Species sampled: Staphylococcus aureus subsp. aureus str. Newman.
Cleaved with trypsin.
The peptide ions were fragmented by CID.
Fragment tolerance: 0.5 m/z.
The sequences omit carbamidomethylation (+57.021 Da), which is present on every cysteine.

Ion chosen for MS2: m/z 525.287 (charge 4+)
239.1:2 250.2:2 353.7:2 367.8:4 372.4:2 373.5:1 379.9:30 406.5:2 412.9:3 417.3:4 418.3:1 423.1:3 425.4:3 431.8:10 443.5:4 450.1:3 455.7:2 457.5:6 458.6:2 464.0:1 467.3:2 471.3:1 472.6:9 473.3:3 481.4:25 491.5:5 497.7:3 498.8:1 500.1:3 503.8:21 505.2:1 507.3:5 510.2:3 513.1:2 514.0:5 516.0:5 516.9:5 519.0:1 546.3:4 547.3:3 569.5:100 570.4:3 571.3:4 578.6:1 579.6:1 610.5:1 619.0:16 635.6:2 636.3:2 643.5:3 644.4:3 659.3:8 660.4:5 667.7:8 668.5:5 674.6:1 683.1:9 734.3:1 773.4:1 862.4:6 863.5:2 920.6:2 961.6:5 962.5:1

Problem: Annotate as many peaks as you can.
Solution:
y9++	569.5
y9+++	379.9
y10++	619.0
y11++	683.1
b6	571.3
b8	862.4
b8++	431.8
b9	961.6
b9++	481.4
b9-H2O++	472.6
b8 isotope	863.5
b9 isotope	962.5

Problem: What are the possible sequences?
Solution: RVGGSNYQVPVEVRPERR (0.99)

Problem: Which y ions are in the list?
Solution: y9, y10 and y11.